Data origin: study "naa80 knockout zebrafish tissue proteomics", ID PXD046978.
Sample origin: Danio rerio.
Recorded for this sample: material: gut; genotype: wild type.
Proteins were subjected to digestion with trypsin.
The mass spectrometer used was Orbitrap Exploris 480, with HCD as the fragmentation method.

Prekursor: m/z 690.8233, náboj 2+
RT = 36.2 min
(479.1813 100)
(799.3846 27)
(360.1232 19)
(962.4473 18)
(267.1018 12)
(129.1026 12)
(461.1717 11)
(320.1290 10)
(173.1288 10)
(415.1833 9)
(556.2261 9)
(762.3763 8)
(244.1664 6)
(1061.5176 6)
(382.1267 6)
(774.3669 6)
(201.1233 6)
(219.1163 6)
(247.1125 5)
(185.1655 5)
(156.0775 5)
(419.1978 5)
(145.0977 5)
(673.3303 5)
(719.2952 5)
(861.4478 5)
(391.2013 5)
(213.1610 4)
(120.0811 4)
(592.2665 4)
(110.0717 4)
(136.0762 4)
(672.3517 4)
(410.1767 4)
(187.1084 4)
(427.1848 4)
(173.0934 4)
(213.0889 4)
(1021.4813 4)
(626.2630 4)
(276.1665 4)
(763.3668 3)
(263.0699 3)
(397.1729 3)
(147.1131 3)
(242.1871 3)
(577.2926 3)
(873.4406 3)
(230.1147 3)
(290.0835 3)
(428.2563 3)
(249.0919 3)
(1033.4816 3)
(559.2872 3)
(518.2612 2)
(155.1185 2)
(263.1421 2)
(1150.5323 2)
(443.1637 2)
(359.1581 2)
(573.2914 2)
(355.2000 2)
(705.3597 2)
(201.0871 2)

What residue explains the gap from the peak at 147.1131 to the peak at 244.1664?
Observed difference: 97.0533. Matching residue: proline (P). Residue mass: 97.0528.

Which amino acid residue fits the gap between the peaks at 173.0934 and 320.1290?
Between the peaks lies a gap of 147.0356, matching methionine (M) with oxidation, for which the residue mass is 147.0354.

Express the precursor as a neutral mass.
By the relation M = (m/z − 1.00728) × 2, M is 1379.632 Da.

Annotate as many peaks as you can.
y1-H2O = 129.1026, imm(Y) = 136.0762, a2 = 145.0977, y1 = 147.1131, b2 = 173.0934, y2 = 244.1664, b3 = 320.1290, y3-H2O = 355.2000, a4 = 391.2013, internal M(+15.99)VY = 410.1767, b4 = 419.1978, internal PEEA = 427.1848, b5-CH4SO = 518.2612, internal PEEAE = 556.2261, y5 = 573.2914, y7 = 799.3846, y8 = 962.4473, y9 = 1061.5176

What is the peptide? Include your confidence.
TAM(+15.99)VYPEEAEPK 99%

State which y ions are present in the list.
y1, y2, y5, y7, y8 and y9.

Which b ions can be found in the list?
b2, b3 and b4.

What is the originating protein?
DNA damage-binding protein 1 isoform X1 (ddb1, A0AC58HT31), residues 833 to 844.